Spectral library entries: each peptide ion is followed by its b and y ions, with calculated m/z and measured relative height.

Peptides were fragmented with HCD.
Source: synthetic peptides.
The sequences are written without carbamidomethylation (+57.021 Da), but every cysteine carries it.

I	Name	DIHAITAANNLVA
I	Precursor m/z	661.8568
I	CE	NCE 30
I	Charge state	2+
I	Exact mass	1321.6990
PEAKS
1. 189.123=252 y2
2. 229.118=91 b2
3. 361.695=71 b7++
4. 366.177=111 b3
5. 397.214=151 b8++
6. 437.214=172 b4
7. 454.235=232 b9++
8. 511.257=1000 b10++
9. 550.298=212 b5
10. 567.799=374 b11++
11. 617.333=61 b12++
12. 651.346=162 b6
13. 722.383=232 b7
14. 793.420=394 b8
15. 907.463=475 b9
16. 1021.506=909 b10
17. 1134.590=293 b11
$$$$

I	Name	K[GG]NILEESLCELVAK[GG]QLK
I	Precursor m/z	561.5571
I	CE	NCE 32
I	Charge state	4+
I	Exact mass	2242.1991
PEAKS
1. 147.113=140 y1
2. 260.197=70 y2
3. 351.219=20 y5++
4. 357.188=270 b2
5. 388.255=120 y3
6. 400.753=60 y6++
7. 457.295=20 y7++
8. 470.272=1000 b3
9. 583.356=270 b4
10. 601.832=190 y9++
11. 630.393=230 y4
12. 658.374=70 y10++
13. 701.430=700 y5
14. 701.890=110 y11++
15. 712.399=190 b5
16. 766.411=80 y12++
17. 800.499=520 y6
18. 830.932=80 y13++
19. 841.441=40 b6
20. 887.474=30 y14++
21. 913.583=300 y7
22. 928.473=60 b7
23. 1042.625=240 y8
24. 1202.656=240 y9
25. 1315.740=40 y10
26. 1402.772=30 y11
$$$$

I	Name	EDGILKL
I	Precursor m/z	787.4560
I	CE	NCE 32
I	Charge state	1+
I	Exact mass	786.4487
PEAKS
1. 245.077=70 b2
2. 260.197=980 y2
3. 302.098=1000 b3
4. 373.281=500 y3
5. 415.182=980 b4
6. 528.266=160 b5
7. 543.386=250 y5
8. 656.361=100 b6
9. 658.413=100 y6
$$$$

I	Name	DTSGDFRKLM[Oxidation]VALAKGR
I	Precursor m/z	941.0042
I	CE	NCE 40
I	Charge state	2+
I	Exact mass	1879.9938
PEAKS
1. 175.119=1000 y1
2. 217.082=214 b2
3. 232.140=357 y2
4. 360.235=238 y3
5. 361.135=71 b4
6. 431.272=238 y4
7. 476.162=95 b5
8. 544.357=214 y5
9. 615.394=310 y6
10. 703.427=190 y12++
11. 714.462=310 y7
12. 779.332=143 b7
13. 907.427=119 b8
14. 1020.511=95 b9
$$$$

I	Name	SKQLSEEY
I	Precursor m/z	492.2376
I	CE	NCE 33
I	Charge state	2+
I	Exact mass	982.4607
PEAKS
1. 182.081=1000 y1
2. 216.134=190 b2
3. 311.124=60 y2
4. 344.193=160 b3
5. 457.277=220 b4
6. 527.198=10 y4
7. 544.309=50 b5
8. 673.352=100 b6
9. 768.341=10 y6
10. 802.394=170 b7
$$$$